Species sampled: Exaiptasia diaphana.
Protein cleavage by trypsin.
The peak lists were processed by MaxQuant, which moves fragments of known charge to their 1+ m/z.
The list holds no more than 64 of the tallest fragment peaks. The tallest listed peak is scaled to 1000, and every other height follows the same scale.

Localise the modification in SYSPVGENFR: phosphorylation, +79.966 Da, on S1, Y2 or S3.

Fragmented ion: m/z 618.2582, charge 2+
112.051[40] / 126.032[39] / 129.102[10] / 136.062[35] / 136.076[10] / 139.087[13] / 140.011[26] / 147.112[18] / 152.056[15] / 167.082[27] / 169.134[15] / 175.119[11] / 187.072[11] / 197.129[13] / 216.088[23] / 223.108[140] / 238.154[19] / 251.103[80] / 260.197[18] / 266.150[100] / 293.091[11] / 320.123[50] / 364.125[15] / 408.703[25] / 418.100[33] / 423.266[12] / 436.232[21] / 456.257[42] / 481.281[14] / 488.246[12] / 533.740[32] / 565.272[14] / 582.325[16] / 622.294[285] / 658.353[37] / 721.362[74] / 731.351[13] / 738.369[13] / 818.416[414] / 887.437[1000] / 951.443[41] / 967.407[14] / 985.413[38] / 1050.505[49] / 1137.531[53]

There is a fit between b2 at 251.103 and y8 at 985.413 and S3, and none between b2 at 251.103 and y8 at 985.413 and Y2. It is S3, and not S1, that fits b2 at 251.103 and y8 at 985.413. The site is S3, and the peptide is written SYS(+79.97)PVGENFR.

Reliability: near certain
Peak labels: 175.119: y1 +R, 436.232: y3 +NF, 565.272: y4 +E, 622.294: y5 +G, 721.362: y6 +V, 818.416: y7 +P, 985.413: y8 +S(+79.97), 251.103: b2 +SY, 418.100: b3 +S(+79.97), 887.437: y8-H3PO4, 967.407: y8-H2O, 1050.505: y9-H3PO4, 320.123: b3-H3PO4, 223.108: a2, 169.134: internal PV-CO, 187.072: internal GE, 197.129: internal PV, 364.125: internal S(+79.97)PV, 136.076: imm. Y